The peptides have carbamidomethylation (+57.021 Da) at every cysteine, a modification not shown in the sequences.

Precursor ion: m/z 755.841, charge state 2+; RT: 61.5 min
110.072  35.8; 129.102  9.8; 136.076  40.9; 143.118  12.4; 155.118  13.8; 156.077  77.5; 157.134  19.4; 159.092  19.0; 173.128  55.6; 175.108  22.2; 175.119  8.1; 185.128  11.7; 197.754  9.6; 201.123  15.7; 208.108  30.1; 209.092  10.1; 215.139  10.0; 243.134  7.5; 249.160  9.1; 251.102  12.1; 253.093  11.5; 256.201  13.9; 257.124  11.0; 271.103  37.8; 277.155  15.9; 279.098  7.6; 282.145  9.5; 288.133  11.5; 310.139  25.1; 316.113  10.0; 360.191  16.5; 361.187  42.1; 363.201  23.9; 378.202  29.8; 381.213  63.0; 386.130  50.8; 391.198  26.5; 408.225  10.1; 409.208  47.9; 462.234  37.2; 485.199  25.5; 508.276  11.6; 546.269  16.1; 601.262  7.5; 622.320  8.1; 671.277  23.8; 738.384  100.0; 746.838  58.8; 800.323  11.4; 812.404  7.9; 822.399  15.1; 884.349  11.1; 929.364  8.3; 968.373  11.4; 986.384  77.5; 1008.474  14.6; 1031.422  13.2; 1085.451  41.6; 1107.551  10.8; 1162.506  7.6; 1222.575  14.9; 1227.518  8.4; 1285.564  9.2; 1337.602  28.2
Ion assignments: {"156.077": "y1 +H", "271.103": "y2 +D", "386.130": "y3 +D", "485.199": "y4 +V", "671.277": "y5 +W", "800.323": "y6 +E", "929.364": "y7 +E", "986.384": "y8 +G", "1085.451": "y9 +V", "1285.564": "y11 +TV", "253.093": "y2-H2O", "968.373": "y8-H2O", "208.108": "b2-H2O", "209.092": "b2-NH3", "310.139": "b3-NH3", "408.225": "b4-H2O", "409.208": "b4-NH3", "508.276": "b5-NH3", "822.399": "b8-H2O", "1008.474": "b9-H2O", "1107.551": "b10-H2O", "1222.575": "b11-H2O", "1337.602": "b12-H2O", "746.838": "precursor-H2O++", "173.128": "int TV-CO", "201.123": "int TV", "316.113": "int GEE", "110.072": "imm(H)", "159.092": "imm(W)"}
Hits:
#1 QPTVVGEEWVDDH: firm
Modified residues: none
Matched intensity: 54%
Bonds covered: 10 of 12
Protein's organism: Homo sapiens
Neutral mass: 1509.667 Da
Order not shown by the fragments: Q1-P2, T3-V4

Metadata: Sample: Homo sapiens. Ions fragmented via HCD.